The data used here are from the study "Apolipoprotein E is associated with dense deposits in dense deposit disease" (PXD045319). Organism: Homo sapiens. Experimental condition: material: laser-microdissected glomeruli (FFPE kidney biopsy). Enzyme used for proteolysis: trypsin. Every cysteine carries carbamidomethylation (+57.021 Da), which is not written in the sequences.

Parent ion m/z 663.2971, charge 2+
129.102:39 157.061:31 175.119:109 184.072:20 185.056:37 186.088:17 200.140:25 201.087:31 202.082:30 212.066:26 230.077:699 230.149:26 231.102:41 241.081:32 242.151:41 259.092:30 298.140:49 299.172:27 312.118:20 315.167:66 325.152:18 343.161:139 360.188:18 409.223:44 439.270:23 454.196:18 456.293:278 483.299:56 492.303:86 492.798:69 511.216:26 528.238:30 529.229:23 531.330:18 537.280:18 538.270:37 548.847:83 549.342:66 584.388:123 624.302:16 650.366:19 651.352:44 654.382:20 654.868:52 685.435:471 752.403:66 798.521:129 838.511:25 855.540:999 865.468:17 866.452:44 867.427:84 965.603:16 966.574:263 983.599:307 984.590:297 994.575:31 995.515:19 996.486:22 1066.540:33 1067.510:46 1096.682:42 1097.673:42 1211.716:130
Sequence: EEAEN[Deamidated]TLQ[Deamidated]SFR
Match confidence: 0.90
Modified residues: deamidation on N5 and deamidation on Q8 | Molecular formula: C55H84N14O24 | Explained intensity: 10% | Bonds covered: 8 of 10 | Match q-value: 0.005 | Source protein: Vimentin (VIM, P08670) | Location: 197-207 | Species: Homo sapiens | Neutral mass: 1324.580 Da | Order taken from the database: S9-F10
Peak assignments: y1 at 175.119, a2 at 231.102, b2-H2O at 241.081, b2 at 259.092, b3-H2O at 312.118, y3 at 409.223, y4 at 538.270, y5 at 651.352, y6 at 752.403, y7 at 867.427, y8 at 996.486, y9 at 1067.510